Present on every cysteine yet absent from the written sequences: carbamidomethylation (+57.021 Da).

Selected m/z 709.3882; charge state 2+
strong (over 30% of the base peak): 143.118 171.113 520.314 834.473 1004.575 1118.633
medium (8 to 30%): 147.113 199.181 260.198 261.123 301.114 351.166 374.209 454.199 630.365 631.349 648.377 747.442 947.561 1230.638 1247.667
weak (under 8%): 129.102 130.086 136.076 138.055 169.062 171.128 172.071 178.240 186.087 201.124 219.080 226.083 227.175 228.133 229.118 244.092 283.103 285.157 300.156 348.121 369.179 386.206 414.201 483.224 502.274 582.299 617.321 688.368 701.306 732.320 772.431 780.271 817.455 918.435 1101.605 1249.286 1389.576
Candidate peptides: {"AVENGLSVQPYIK": "99%"}
Explained intensity: 83%
Protein: Cytoplasmic aconitate hydratase (LOC113491646, A0A7E5V8A9)
Species: Trichoplusia ni
Neutral mass: 1416.762 Da
Stretches of unproven order: A1-V2, P10-Y11
Annotated peaks:
y1-H2O 129.102
y1-NH3 130.086
immonium Y 136.076
a2 143.118
y1 147.113
b2 171.113
NG internal 172.071
LS internal 201.124
EN-H2O internal 226.083
VQ internal 228.133
VE internal 229.118
EN internal 244.092
y2 260.198
PY internal 261.123
ENG-H2O internal 283.103
NGL internal 285.157
b3 300.156
ENG internal 301.114
PYI internal 374.209
a4 386.206
b4 414.201
b5-NH3 454.199
y4 520.314
y5-NH3 631.349
y5 648.377
y6 747.442
y7-NH3 817.455
y7 834.473
y8 947.561
y9 1004.575
y10-NH3 1101.605
y10 1118.633
y11-NH3 1230.638
y11 1247.667

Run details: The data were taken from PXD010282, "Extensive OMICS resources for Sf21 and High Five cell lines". Species listed for the study: Spodoptera frugiperda and Trichoplusia ni. Experimental condition: strain: High Five; material: cells; extract: tryptic peptides, high pH reversed-phase prefractionated; method: MaxQuant Andromeda peak list, HCD FTMS. Digestion was done with trypsin. These are deconvoluted peaks, so an ion of higher charge, the precursor included, can appear at its 1+ m/z.